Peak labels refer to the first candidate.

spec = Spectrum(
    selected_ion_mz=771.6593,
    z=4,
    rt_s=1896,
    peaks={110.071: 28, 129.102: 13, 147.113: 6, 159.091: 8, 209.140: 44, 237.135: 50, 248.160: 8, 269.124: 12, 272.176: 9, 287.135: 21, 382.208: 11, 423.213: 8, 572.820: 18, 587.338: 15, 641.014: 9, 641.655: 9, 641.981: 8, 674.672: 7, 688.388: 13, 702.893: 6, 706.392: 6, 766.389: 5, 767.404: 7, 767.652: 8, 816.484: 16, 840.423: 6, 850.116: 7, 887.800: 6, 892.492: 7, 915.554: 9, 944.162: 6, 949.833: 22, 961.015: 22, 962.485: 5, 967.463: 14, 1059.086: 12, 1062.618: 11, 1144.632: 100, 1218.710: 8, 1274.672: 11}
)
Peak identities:
147.113	y1
248.160	y2
587.338	y5
688.388	y6
816.484	y7
915.554	y8
1062.618	y9
1218.710	y11
702.893	y12(2+)
892.492	y15(2+)
961.015	y16(2+)
641.014	y16(3+)
1059.086	y18(2+)
706.392	y18(3+)
1274.672	y22(2+)
850.116	y22(3+)
887.800	y23(3+)
949.833	y24(3+)
237.135	b2
423.213	b3
766.389	b6
967.463	b8
840.423	b14(2+)
641.655	b16(3+)
674.672	b17(3+)
129.102	y1-18
209.140	a2
767.404	parent-17(4+)
110.071	imm(H)
159.091	imm(W)
767.652	parent-17(4+)+i
Suggested sequence: HVWLTESNPVHIEHWGVFVKTPEITK, probability 99%
Mods: none; Molecular formula: C145H215N37O38; Matched intensity: 68%; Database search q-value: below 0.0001; Observed mass: 3082.608 Da; Residues the ladder does not order: H1-V2, T5-E6, S7-N8, P9-V10, I12-H14, P22-I24

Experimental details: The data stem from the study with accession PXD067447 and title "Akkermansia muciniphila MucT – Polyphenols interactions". The biological material was derived from Akkermansia muciniphila ATCC BAA-835. Sample details: strain: MucT (ATCC BAA-835); material: cells; medium: basal medium; treatment: vehicle control; time: 21 h. Protease: trypsin. MS instrument: Orbitrap Exploris 480 | fragmentation: HCD.